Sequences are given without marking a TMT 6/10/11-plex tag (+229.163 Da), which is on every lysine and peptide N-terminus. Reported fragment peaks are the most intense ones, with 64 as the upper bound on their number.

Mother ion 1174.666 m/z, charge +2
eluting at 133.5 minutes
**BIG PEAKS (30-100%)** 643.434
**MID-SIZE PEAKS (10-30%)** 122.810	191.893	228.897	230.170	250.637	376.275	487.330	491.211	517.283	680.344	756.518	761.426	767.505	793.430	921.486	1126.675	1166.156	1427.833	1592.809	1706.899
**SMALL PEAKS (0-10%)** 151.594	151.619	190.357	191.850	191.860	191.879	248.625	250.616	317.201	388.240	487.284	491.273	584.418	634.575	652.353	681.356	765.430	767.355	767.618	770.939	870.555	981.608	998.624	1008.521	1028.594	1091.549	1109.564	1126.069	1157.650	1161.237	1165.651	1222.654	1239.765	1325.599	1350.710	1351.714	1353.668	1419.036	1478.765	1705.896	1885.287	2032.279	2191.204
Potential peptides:
  SAEYIQSTLQQNLPGLK 99%
Formula: C99[13C]8H176N24[15N]2O32; Monoisotopic mass: 2347.3153 Da; Explained intensity: 61%; Residues the ladder does not order: P14-L16
Annotation:
mz,ion
230.170,tag ion
317.201,b1
376.275,y1
388.240,b2
517.283,b3
643.434,y4
652.353,a4
680.344,b4
756.518,y5
765.430,a5
793.430,b5
870.555,y6
921.486,b6
998.624,y7
1008.521,b7
1091.549,b8-H2O
1109.564,b8
1126.675,y8
1165.651,parent-H2O++
1166.156,parent-NH3++
1222.654,b9
1239.765,y9
1350.710,b10
1351.714,b10 M+1
1427.833,y11
1478.765,b11
1592.809,b12
1705.896,b13
1706.899,b13 M+1

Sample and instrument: The biological material was derived from Lacticaseibacillus rhamnosus. The sample: strain: BS-Pro-8 (KCTC 15876BP); material: bacterial vesicles (extracellular vesicles and cell-derived vesicles, pooled); method: TMT 6-plex, nano-LC C18, Orbitrap Exploris 480; tmt channels: extracellular vesicles and cell-derived vesicles. Protease for the digest: trypsin. Fragmentation was done with HCD.